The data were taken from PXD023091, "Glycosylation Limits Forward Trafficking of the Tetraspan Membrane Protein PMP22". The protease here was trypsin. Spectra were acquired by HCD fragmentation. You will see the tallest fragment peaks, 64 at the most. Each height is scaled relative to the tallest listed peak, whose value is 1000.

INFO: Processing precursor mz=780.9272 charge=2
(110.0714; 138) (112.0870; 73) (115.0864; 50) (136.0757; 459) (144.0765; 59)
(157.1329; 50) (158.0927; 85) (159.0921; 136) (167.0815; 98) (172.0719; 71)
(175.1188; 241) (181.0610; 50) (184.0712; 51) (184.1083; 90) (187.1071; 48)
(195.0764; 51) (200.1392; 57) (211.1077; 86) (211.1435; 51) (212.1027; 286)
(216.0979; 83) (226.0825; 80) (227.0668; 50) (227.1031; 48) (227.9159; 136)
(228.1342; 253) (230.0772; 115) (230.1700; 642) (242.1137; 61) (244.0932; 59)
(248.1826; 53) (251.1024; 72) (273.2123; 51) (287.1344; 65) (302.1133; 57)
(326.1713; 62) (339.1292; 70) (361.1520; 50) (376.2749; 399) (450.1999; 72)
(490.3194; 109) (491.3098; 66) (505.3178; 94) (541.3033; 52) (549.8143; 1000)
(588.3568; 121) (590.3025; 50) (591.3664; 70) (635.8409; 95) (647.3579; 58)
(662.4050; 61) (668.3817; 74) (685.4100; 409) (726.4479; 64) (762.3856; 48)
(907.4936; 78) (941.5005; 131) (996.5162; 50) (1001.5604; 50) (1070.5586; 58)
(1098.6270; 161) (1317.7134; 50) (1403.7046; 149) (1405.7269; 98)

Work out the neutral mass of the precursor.
The expression (m/z − 1.00728) × 2 evaluates to 1559.840 Da.

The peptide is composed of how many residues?
12 residues.

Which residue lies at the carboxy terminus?
Lysine, symbol K.

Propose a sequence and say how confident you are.
YSQAIEALPPDK[TMT6plex]
Assignment confidence: firm

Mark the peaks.
376.2749 (y(1)); 491.3098 (y(2)); 588.3568 (y(3)); 685.4100 (y(4)); 251.1024 (b(2)); 450.1999 (b(4)); 1070.5586 (b(10)); 668.3817 (y(4)-NH3); 647.3579 (y(10)-NH3^2); 361.1520 (b(3)-H2O); 287.1344 (int SQA); 136.0757 (immonium Y); 230.1700 (intact tag)

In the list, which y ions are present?
y1, y2, y3 and y4.

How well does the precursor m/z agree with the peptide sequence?
m/z (calc) = 780.9272; error = 0.0 ppm.

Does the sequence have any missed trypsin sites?
Missed cleavages: none.